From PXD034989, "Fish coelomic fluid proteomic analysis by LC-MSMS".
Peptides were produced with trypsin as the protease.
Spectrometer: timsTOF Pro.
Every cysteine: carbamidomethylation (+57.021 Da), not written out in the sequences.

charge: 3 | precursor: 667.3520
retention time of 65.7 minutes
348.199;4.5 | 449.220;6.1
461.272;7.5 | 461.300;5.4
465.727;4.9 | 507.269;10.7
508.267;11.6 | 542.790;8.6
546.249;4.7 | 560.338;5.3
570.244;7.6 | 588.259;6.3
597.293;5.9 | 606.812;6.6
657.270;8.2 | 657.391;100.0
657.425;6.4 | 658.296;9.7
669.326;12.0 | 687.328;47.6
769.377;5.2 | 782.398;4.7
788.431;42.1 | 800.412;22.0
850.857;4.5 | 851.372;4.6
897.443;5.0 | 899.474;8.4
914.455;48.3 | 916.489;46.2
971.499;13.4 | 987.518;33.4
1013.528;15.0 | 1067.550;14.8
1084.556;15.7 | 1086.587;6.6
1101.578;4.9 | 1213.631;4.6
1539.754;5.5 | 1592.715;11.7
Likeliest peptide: GKGDETVLNVAQMPVLSNK
Confidence: 99%
Precursor error: -3.3 ppm | Share of listed intensity explained: 72% | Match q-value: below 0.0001 | Neutral mass: 1999.034 Da
Matched peaks:
348.199;4.5 = n/a | 449.220;6.1 = b_9-NH3^2
461.272;7.5 = y_4 | 461.300;5.4 = n/a
465.727;4.9 = n/a | 507.269;10.7 = b_10^2
508.267;11.6 = n/a | 542.790;8.6 = n/a
546.249;4.7 = n/a | 560.338;5.3 = y_5
570.244;7.6 = b_6-H2O | 588.259;6.3 = b_6
597.293;5.9 = n/a | 606.812;6.6 = b_12^2
657.270;8.2 = n/a | 657.391;100.0 = y_6
657.425;6.4 = n/a | 658.296;9.7 = n/a
669.326;12.0 = n/a | 687.328;47.6 = b_7
769.377;5.2 = n/a | 782.398;4.7 = b_8-H2O
788.431;42.1 = y_7 | 800.412;22.0 = b_8
850.857;4.5 = n/a | 851.372;4.6 = n/a
897.443;5.0 = n/a | 899.474;8.4 = n/a
914.455;48.3 = b_9 | 916.489;46.2 = y_8
971.499;13.4 = n/a | 987.518;33.4 = y_9
1013.528;15.0 = b_10 | 1067.550;14.8 = n/a
1084.556;15.7 = b_11 | 1086.587;6.6 = y_10
1101.578;4.9 = n/a | 1213.631;4.6 = n/a
1539.754;5.5 = n/a | 1592.715;11.7 = n/a